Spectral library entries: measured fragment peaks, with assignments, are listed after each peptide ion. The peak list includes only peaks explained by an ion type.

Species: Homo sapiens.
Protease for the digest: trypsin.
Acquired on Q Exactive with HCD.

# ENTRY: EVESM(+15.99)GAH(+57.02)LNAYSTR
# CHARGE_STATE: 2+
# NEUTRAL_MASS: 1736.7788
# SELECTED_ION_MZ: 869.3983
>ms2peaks
136.076[15] Y immonium
158.092[12] y1-NH3
175.119[52] y1
201.123[100] a2
211.108[42] b2-H2O
229.118[38] b2
259.140[17] y2-NH3
276.167[20] y2
340.150[16] b3-H2O
346.170[13] y3-NH3
358.160[11] b3
363.198[45] y3
427.181[13] b4-H2O
509.757[26] y8²⁺
526.261[45] y4
573.787[21] y10²⁺
597.297[45] y5
658.822[30] y12-CH4SO²⁺
690.813[18] y12²⁺
711.341[93] y6
824.425[100] y7
837.397[63] prec-CH4SO²⁺
850.369[17] b8-CH4SO
860.386[11] prec-H2O²⁺
860.894[16] prec-H2O²⁺ 13C
914.372[11] b8
1018.503[67] y8
1089.537[33] y9
1146.565[54] y10
1229.594[21] y11-CH4SO
1316.636[21] y12-CH4SO
1445.666[15] y13-CH4SO
1446.675[18] y13-CH4SO 13C
//
Estimated confidence: 90%